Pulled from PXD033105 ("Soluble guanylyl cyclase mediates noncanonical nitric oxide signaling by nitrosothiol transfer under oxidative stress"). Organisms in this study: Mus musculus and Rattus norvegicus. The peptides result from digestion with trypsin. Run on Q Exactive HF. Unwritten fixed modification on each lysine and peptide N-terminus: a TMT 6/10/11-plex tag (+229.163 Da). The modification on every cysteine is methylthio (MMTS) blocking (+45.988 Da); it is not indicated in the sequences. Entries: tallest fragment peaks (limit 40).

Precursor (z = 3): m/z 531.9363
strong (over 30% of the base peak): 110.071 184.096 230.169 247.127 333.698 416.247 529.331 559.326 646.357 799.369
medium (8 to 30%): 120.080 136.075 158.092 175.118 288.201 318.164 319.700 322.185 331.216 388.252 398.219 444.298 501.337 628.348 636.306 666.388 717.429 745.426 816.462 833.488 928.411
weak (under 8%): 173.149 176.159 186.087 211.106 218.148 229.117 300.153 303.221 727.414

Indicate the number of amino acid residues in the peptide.
10 amino acid residues.

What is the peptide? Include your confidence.
  WIHEYGQEFR [99%]

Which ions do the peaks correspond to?
230.169 = intact tag, 110.071 = imm(H), 416.247 = b1, 529.331 = b2, 799.369 = y6, 333.698 = b3++, 636.306 = y5, 388.252 = a1, 120.080 = imm(F), 136.075 = imm(Y), 175.118 = y1, 322.185 = y2, 398.219 = b4++, 928.411 = y7, 666.388 = b3, 158.092 = y1-NH3, 501.337 = a2, 186.087 = internal GQ

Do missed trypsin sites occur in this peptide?
No site was missed.